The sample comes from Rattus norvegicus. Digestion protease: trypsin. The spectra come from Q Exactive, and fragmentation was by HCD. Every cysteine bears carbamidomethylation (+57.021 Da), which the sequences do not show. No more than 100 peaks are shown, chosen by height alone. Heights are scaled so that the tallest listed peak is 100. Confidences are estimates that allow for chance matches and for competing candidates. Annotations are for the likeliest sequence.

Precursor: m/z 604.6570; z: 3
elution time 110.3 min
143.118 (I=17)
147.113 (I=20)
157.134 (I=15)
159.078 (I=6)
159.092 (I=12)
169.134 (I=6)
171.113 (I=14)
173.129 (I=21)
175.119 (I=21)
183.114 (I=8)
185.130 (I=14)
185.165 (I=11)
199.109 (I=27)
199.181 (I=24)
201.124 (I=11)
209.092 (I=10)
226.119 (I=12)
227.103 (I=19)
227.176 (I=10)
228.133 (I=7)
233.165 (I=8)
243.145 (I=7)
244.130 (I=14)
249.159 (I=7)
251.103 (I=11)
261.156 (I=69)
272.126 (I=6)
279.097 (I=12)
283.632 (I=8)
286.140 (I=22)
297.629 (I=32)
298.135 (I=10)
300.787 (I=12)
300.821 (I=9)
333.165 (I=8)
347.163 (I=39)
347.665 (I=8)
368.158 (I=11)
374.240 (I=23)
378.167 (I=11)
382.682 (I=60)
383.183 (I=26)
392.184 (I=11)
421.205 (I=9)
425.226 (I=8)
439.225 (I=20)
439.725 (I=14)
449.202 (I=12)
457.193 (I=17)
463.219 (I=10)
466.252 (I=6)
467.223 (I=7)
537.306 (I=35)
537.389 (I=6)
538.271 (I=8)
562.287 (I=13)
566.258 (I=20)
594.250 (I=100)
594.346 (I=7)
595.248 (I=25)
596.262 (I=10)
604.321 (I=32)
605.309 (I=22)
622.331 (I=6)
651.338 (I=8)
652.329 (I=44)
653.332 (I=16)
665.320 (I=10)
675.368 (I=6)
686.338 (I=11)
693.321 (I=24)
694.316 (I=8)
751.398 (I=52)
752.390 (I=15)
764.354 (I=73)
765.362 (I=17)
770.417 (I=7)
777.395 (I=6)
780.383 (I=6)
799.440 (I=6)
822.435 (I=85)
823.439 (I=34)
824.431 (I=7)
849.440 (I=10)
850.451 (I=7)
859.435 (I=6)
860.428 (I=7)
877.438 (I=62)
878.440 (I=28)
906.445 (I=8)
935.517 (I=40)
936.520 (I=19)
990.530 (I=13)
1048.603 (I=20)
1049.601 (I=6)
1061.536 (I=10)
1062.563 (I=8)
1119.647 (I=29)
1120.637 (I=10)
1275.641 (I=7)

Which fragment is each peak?
147.113 is y1 +K; 261.156 is y2 +N; 374.240 is y3 +L; 537.306 is y4 +Y; 652.329 is y5 +D; 751.398 is y6 +V; 822.435 is y7 +A; 935.517 is y8 +I; 1048.603 is y9 +L; 1119.647 is y10 +A; 227.103 is b2 +PE; 457.193 is b4 +TE; 594.250 is b5 +H; 297.629 is b5^2; 693.321 is b6 +V; 347.163 is b6^2; 764.354 is b7 +A; 382.682 is b7^2; 877.438 is b8 +L; 439.225 is b8^2; 990.530 is b9 +I; 243.145 is y2-18; 244.130 is y2-17; 849.440 is y15-17^2; 209.092 is b2-18; 859.435 is b8-18; 824.431 is b15-18^2; 199.109 is a2; 566.258 is a5; 143.118 is internal-VA-28; 157.134 is internal-AL-28; 171.113 is internal-VA; 185.130 is internal-AL; 199.181 is internal-LI-28; 227.176 is internal-LI; 228.133 is internal-LN; 251.103 is internal-DY-28; 279.097 is internal-DY; 286.140 is internal-AVD; 368.158 is internal-TEH; 378.167 is internal-VDY; 392.184 is internal-DYL; 449.202 is internal-AVDY; 467.223 is internal-TEHV; 347.665 is b6^2 M+1; 383.183 is b7^2 M+1; 439.725 is b8^2 M+1; 595.248 is b5 M+1; 653.332 is y5 M+1; 765.362 is b7 M+1; 823.439 is y7 M+1; 878.440 is b8 M+1; 936.520 is y8 M+1; 1049.601 is y9 M+1

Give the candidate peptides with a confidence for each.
{"PETEHVALIAVDYLNK": "99%"}

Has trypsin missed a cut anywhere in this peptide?
No, none.